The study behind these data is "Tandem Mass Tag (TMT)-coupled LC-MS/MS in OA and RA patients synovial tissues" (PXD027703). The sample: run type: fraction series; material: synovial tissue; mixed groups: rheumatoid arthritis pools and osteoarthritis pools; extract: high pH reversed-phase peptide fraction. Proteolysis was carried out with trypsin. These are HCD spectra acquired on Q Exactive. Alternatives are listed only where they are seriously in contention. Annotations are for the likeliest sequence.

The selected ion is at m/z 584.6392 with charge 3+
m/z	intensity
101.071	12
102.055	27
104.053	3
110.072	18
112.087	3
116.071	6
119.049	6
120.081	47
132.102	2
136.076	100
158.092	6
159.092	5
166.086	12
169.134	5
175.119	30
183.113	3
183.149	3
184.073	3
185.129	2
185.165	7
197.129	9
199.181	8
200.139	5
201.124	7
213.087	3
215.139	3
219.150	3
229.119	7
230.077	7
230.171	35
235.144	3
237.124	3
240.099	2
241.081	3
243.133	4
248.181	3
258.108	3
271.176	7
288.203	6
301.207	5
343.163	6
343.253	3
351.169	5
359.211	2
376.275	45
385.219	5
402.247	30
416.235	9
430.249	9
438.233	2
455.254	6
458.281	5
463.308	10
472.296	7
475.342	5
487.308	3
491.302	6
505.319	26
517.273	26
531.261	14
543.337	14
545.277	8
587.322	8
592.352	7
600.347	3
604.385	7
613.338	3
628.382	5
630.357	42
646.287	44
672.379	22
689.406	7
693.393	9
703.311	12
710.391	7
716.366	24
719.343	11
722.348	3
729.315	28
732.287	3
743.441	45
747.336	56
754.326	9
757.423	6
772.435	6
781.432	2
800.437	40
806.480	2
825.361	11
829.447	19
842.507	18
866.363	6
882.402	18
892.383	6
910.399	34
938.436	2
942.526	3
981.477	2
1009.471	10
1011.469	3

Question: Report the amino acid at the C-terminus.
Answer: R, that is, arginine.

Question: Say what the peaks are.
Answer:
- y_1 +R, 175.119
- y_2 +L, 288.203
- y_3 +N, 402.247
- y_4 +D, 517.273
- y_5 +L, 630.357
- y_6 +I, 743.441
- y_7 +V, 842.507
- b_1 +[+229.1629]-A, 301.207
- b_2 +D, 416.235
- b_3 +D, 531.261
- b_4 +D, 646.287
- b_5 +T, 747.336
- b_6 +Y, 910.399
- b_7 +V, 1009.471
- y_1-NH3, 158.092
- y_2-NH3, 271.176
- y_3-NH3, 385.219
- b_6-H2O, 892.383
- a_5, 719.343
- a_6, 882.402
- a_7, 981.477
- int(LD-CO), 201.124
- int(LD), 229.119
- int(DN), 230.077
- int(LDN), 343.163
- imm(R-NH3), 112.087
- imm(Y), 136.076
- tag ion, 230.171

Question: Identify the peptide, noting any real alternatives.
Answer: [+229.1629]-ADDDTYVILDNLR
Estimated probability: 99%